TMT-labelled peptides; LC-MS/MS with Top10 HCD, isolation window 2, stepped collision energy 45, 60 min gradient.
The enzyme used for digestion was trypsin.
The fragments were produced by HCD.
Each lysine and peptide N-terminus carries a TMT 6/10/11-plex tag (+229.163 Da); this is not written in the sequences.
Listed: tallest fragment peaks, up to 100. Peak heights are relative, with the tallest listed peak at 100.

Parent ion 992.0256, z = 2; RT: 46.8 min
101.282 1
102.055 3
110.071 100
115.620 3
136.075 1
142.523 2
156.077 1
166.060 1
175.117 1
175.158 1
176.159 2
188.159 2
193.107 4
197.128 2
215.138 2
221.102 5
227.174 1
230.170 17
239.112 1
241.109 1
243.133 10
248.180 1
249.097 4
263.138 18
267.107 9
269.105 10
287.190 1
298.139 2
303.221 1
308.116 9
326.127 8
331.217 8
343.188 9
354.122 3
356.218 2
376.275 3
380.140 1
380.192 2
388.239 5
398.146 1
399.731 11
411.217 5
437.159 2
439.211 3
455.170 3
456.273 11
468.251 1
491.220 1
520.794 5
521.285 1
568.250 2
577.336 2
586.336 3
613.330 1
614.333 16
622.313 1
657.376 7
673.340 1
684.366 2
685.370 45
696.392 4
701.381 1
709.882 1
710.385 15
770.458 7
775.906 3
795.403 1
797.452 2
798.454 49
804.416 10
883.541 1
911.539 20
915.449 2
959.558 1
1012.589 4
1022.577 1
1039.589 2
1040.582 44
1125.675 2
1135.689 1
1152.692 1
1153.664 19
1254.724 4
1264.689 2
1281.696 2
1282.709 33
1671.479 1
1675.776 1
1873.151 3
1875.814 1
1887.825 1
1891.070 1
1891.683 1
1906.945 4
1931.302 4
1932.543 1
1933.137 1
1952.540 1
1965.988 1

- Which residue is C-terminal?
  That is phenylalanine (F).

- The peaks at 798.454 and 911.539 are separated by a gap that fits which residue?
  A difference of 113.085 is observed; it matches leucine or isoleucine (L/I), residue mass 113.084.

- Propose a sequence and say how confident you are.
  TGPEAILELEHMGLPF, fairly confident

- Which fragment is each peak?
  102.055,immonium E
110.071,immonium H
215.138,internal LE-CO
227.174,internal IL
230.170,cleaved tag
239.112,internal EH-CO
241.109,internal HM-CO
243.133,internal LE
249.097,internal EH-H2O
263.138,y2
267.107,internal EH
269.105,internal HM
298.139,internal PEA
303.221,a1
326.127,internal HMG
331.217,b1
356.218,internal ILE
380.140,internal EHM-H2O
380.192,internal LEH
388.239,b2
398.146,internal EHM
439.211,internal HMGL
455.170,internal EHMG
586.336,a4
614.333,b4
657.376,a5
685.370,b5
701.381,b11-H2O++
710.385,b11++
770.458,a6
775.906,b12++
798.454,b6
804.416,b13++
883.541,a7
911.539,b7
1012.589,a8
1022.577,b8-H2O
1040.582,b8
1125.675,a9
1153.664,b9
1264.689,b10-H2O
1282.709,b10

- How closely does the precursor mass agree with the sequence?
  Calc. m/z 992.0266, error -1.0 ppm.